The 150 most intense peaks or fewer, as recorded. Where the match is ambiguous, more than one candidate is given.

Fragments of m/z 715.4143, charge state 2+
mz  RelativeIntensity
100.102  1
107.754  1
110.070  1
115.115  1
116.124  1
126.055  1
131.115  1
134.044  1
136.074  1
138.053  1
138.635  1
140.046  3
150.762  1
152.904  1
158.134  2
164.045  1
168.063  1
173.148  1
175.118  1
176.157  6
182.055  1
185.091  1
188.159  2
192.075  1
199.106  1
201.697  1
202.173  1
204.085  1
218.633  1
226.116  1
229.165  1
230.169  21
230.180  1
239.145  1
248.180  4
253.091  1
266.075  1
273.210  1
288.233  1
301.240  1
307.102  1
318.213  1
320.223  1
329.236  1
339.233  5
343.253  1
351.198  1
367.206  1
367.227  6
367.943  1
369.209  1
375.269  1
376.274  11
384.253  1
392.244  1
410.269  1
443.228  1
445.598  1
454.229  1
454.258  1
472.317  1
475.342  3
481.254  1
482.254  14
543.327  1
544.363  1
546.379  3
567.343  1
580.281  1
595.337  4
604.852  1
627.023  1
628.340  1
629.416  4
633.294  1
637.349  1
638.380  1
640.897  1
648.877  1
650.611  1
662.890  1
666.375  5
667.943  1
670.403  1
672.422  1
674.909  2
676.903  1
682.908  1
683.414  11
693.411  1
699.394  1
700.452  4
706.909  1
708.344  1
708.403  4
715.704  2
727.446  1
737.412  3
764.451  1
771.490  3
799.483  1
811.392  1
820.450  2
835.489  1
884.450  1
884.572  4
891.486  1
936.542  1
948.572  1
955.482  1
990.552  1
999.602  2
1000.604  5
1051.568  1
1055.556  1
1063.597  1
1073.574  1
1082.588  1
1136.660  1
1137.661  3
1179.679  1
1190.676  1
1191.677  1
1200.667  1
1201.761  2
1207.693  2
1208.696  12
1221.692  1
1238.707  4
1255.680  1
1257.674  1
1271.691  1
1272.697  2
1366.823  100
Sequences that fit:
1) [+229.1629]-HDLAAM[+15.9949]AVK[+229.1629] [0.99]
Mods: a TMT 6/10/11-plex tag on the N-terminus, oxidation on M6 and a TMT 6/10/11-plex tag on K9
Formula: C57[13C]8H110N14[15N]2O17S
Mass error: -1.7 ppm
Explained intensity: 38%
Backbone bonds with an ion: 8 of 8
Source protein: Uncharacterized protein (NEMVEDRAFT_v1g207973, A7S7G4)
Position in protein: 150-158
Residues the ladder does not order: none
Peak annotations:
| m/z | ion |
|---|---|
| 110.070 | immonium H |
| 230.169 | cleaved tag |
| 339.233 | a1 |
| 367.227 | b1 |
| 369.209 | b5++ |
| 376.274 | y1 |
| 454.258 | a2 |
| 475.342 | y2 |
| 482.254 | b2 |
| 546.379 | y3 |
| 567.343 | a3 |
| 595.337 | b3 |
| 629.416 | y4-CH4SO |
| 638.380 | a4 |
| 666.375 | b4 |
| 683.414 | precursor-CH4SO++ |
| 693.411 | y4 |
| 700.452 | y5-CH4SO |
| 737.412 | b5 |
| 764.451 | y5 |
| 771.490 | y6-CH4SO |
| 820.450 | b6-CH4SO |
| 835.489 | y6 |
| 884.450 | b6 |
| 884.572 | y7-CH4SO |
| 891.486 | b7-CH4SO |
| 948.572 | y7 |
| 955.482 | b7 |
| 990.552 | b8-CH4SO |
| 999.602 | y8-CH4SO |
| 1063.597 | y8 |

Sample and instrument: The sample originates from Nematostella vectensis. Experimental condition: material: decellularized mesoglea (extracellular matrix). Proteolysis was carried out with trypsin. The instrument used was Q Exactive.